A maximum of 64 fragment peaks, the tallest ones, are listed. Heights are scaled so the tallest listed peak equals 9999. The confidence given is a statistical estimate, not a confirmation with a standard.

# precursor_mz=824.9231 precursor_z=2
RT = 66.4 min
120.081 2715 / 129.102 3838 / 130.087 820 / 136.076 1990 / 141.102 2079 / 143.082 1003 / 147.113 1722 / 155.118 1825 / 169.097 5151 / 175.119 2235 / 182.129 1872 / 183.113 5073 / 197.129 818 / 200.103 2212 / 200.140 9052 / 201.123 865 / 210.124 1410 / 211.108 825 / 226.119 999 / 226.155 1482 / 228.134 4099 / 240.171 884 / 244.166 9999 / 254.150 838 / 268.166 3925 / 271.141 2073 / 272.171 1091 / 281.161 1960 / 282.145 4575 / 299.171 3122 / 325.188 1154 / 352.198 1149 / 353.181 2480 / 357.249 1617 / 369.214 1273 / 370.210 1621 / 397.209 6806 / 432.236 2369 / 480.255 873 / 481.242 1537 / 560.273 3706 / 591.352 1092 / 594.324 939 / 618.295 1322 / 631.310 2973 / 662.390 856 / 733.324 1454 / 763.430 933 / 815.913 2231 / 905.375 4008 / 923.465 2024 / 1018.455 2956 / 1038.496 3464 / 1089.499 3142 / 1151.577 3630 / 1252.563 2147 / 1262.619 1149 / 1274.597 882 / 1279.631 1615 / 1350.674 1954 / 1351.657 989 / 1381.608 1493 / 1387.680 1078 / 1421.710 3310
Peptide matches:
1. QVAAQLDC[Carbamidomethyl]TASFLPK, 0.99
Mods: carbamidomethylation on C8; Matched intensity: 58%; Taxon: Myxococcus xanthus; Neutral mass: 1647.832 Da; Stretches of unproven order: Q1-V2, S11-F12
Ion assignments: imm F at 120.08, y1-H2O at 129.10, y1-NH3 at 130.09, internal AA at 143.08, y1 at 147.11, internal AQ at 200.10, a2 at 200.14, b2-H2O at 210.12, b2-NH3 at 211.11, y2-H2O at 226.16, b2 at 228.13, y2 at 244.17, internal AAQ at 271.14, b3-H2O at 281.16, b3-NH3 at 282.15, b3 at 299.17, b4-H2O at 352.20, b4-NH3 at 353.18, y3 at 357.25, b4 at 370.21, b5-H2O at 480.26, b5-NH3 at 481.24, y5 at 591.35, b6-NH3 at 594.32, y11-H2O²⁺ at 631.31, y6 at 662.39, y7 at 763.43, precursor-H2O²⁺ at 815.91, y8 at 923.47, y9 at 1038.50, y10 at 1151.58, y11-NH3 at 1262.62, y11 at 1279.63, y12 at 1350.67, b13-H2O at 1387.68, y13 at 1421.71

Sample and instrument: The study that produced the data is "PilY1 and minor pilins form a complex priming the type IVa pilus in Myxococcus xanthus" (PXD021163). Sample from Myxococcus xanthus DK 1622. Sample conditions: strain: DK1622 derivative. Proteolytic enzyme: trypsin. Recorded on Q Exactive.